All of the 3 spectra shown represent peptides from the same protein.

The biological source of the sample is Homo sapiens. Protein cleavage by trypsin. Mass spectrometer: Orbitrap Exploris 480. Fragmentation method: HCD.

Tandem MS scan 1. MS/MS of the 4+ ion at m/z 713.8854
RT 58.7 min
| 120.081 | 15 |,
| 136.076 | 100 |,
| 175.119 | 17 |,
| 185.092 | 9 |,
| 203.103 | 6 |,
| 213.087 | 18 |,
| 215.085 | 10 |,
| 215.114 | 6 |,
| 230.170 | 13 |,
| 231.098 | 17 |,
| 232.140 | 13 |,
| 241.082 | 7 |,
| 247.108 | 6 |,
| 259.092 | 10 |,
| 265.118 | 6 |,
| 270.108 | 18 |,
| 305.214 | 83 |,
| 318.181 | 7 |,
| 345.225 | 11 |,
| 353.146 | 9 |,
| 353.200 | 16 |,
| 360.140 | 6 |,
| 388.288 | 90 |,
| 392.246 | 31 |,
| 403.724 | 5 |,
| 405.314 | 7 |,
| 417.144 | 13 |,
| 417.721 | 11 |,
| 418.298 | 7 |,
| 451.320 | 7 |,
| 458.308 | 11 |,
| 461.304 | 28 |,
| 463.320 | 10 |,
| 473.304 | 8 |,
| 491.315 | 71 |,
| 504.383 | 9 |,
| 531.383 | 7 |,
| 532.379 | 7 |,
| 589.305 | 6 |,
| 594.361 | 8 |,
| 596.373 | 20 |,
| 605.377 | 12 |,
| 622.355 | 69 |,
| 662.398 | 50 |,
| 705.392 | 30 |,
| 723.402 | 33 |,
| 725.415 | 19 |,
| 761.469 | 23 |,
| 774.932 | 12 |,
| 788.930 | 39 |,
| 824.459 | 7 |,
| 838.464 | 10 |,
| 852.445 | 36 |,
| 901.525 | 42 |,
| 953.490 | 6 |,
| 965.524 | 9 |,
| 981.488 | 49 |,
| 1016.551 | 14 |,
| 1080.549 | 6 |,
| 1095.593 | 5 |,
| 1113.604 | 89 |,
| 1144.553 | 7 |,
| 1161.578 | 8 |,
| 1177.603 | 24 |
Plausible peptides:
#1 [TMTpro]-SVMTEEYK[TMTpro]VPDGM[Oxidation]VGFIIGR (confident, 99%)
Ions assigned: 120.081 is F immonium; 136.076 is Y immonium; 175.119 is y1; 185.092 is int PD-28; 203.103 is int TE-28; 213.087 is int PD; 215.114 is y2-17; 231.098 is int TE; 232.140 is y2; 241.082 is int EE-18; 259.092 is int EE; 270.108 is int PDG; 305.214 is cleaved tag; 318.181 is int GFI; 345.225 is y3; 360.140 is int TEE; 392.246 is b1; 417.144 is int PDGM[Oxidation]; 458.308 is y4; 463.320 is a2; 473.304 is b2-18; 491.315 is b2; 504.383 is int K[TMTpro]V-28; 532.379 is int K[TMTpro]V; 589.305 is y11^2+; 594.361 is a3; 596.373 is int YK[TMTpro]; 605.377 is y5; 622.355 is b3; 662.398 is y6; 705.392 is b4-18; 723.402 is b4; 725.415 is int EYK[TMTpro]; 761.469 is y7; 788.930 is b8^2+; 838.464 is b9^2+; 852.445 is b5; 901.525 is y9-64; 953.490 is a6; 965.524 is y9; 981.488 is b6; 1016.551 is y10-64; 1080.549 is y10; 1113.604 is y11-64; 1144.553 is b7; 1177.603 is y11

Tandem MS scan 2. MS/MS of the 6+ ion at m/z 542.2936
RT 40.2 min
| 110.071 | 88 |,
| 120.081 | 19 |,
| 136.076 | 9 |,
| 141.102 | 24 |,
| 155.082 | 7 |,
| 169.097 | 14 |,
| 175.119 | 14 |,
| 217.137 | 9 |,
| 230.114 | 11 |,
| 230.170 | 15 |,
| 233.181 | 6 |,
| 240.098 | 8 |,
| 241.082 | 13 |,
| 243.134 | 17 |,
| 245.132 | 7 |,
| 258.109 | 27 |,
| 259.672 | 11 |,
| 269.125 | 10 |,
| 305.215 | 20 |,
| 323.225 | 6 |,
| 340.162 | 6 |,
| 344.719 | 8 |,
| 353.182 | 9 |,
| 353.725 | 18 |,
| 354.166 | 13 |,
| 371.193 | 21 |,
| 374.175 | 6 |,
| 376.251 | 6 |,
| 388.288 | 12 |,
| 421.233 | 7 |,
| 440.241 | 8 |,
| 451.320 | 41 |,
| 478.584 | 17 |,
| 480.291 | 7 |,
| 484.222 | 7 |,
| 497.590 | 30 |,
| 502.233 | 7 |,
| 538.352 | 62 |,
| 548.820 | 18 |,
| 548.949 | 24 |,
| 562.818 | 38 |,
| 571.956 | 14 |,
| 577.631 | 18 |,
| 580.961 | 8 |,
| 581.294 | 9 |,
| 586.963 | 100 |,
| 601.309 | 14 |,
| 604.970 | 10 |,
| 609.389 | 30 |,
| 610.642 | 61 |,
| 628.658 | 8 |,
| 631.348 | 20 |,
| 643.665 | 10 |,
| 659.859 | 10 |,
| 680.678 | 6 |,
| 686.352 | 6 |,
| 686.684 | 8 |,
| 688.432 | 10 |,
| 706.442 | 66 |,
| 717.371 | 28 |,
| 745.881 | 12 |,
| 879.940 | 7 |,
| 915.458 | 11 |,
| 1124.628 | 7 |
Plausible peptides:
#1 [TMTpro]-GRPAPGFHHGDGPGNAVQEIMIPASK[TMTpro] (confident, 99%)
Ions assigned: 110.071 is H immonium; 120.081 is F immonium; 141.102 is int PA-28; 155.082 is int PG; 169.097 is int PA; 217.137 is int IM-28; 230.114 is int QE-28; 240.098 is int QE-18; 243.134 is int EI; 245.132 is int IM; 258.109 is int QE; 259.672 is b2^2+; 269.125 is int PGN; 305.215 is cleaved tag; 340.162 is int PGNA; 344.719 is y4-18^2+; 353.182 is int QEI-18; 353.725 is y4^2+; 371.193 is int QEI; 374.175 is int EIM; 421.233 is b9^3+; 440.241 is b10^3+; 451.320 is y1; 478.584 is b11^3+; 497.590 is b12^3+; 502.233 is int QEIM; 538.352 is y2; 548.949 is b14^3+; 562.818 is b8^2+; 586.963 is b15^3+; 609.389 is y3; 610.642 is b16^3+; 631.348 is b9^2+; 643.665 is b17^3+; 659.859 is b10^2+; 686.352 is b18^3+; 686.684 is b18^3+ isotope; 688.432 is y4-18; 706.442 is y4; 717.371 is b11^2+; 745.881 is b12^2+; 879.940 is b15^2+; 915.458 is b16^2+; 1124.628 is b8

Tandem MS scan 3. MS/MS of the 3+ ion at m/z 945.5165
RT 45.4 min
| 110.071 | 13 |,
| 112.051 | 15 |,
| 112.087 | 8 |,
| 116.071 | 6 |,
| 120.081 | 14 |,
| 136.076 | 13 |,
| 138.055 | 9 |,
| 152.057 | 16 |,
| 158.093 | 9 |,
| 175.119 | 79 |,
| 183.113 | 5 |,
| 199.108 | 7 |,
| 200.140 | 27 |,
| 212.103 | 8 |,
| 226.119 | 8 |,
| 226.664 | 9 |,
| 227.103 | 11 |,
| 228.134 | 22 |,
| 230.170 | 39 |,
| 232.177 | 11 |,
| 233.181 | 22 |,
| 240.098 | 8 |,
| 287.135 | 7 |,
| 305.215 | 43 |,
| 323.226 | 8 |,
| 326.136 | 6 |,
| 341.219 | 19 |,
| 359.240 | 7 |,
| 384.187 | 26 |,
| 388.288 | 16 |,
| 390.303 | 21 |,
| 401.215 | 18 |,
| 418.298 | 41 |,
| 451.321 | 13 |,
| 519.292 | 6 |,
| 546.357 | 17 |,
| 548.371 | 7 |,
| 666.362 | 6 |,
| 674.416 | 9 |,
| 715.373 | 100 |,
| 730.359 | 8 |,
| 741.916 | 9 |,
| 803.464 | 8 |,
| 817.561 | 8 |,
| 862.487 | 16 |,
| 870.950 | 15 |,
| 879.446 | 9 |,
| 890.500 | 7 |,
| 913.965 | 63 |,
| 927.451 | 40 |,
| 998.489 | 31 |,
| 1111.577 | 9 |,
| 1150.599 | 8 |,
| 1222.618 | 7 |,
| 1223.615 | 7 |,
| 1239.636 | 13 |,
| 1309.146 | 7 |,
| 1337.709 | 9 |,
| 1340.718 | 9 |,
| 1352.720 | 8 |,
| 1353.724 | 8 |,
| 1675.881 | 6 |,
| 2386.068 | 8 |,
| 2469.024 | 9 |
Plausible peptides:
#1 [TMTpro]-IQQESGCK[TMTpro]IQIAPDSGGLPER (confident, 99%)
Ions assigned: 112.087 is R-17 immonium; 158.093 is y1-17; 175.119 is y1; 199.108 is int PE-28; 227.103 is int PE; 228.134 is int GGL; 287.135 is y2-17; 305.215 is cleaved tag; 384.187 is y3-17; 390.303 is a1; 401.215 is y3; 418.298 is b1; 546.357 is b2; 674.416 is b3; 715.373 is y7; 741.916 is b8^2+; 803.464 is b4; 862.487 is b10^2+; 927.451 is y9; 998.489 is y10; 1111.577 is y11; 1222.618 is y12-17; 1223.615 is y12-17 isotope; 1239.636 is y12; 1352.720 is y13; 1353.724 is y13 isotope

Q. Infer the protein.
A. Far upstream element-binding protein 1 (FUBP1, Q96AE4).

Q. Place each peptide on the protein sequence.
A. SVMTEEYKVPDGMVGFIIGR (99-118), IQQESGCKIQIAPDSGGLPER (126-146), GRPAPGFHHGDGPGNAVQEIMIPASK (171-196).

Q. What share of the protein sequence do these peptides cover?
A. 10% coverage, from 67 of 644 residues.